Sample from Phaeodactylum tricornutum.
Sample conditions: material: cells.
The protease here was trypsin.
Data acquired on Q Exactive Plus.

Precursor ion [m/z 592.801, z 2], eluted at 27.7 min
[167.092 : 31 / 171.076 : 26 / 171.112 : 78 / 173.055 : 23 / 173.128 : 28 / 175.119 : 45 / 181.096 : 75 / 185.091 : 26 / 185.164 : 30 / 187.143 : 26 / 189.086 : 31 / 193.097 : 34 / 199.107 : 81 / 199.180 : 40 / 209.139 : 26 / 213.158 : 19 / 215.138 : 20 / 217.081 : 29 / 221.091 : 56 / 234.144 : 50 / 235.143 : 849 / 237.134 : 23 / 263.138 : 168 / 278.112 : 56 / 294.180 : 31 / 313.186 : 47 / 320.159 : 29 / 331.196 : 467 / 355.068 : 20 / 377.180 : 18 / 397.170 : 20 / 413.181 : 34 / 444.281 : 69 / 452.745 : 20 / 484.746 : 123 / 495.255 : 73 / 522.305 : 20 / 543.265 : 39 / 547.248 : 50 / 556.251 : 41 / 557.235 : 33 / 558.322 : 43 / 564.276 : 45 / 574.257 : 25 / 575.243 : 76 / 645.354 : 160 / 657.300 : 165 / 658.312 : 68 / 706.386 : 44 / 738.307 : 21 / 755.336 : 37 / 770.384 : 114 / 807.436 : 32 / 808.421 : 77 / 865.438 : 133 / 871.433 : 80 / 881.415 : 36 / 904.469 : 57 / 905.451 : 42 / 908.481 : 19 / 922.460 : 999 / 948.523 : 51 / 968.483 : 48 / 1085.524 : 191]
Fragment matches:
* 234.14 = y2 +SK
* 331.20 = y3 +P
* 444.28 = y4 +L
* 558.32 = y5 +N
* 645.35 = y6 +S
* 808.42 = y7 +Y
* 865.44 = y8 +G
* 922.46 = y9 +G
* 1085.52 = y10 +Y
* 543.27 = y10++
* 263.14 = b2 +VY
* 320.16 = b3 +G
* 377.18 = b4 +G
* 313.19 = y3-H2O
* 235.14 = a2
* 185.09 = int PS
* 193.10 = int YG-CO
* 221.09 = int YG
* 278.11 = int YGG
Proposed peptide: VYGGYSNLPSK
Reliability: 99%
Mods: none
Molecular formula: C54H81N13O17
Calculated monoisotopic mass: 1183.5873 Da
Share of listed intensity explained: 63%
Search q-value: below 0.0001
Protein: EF-hand domain-containing protein (PHATRDRAFT_54954, B7G8H4)
Protein's organism: Phaeodactylum tricornutum
Residues the ladder does not order: S10-K11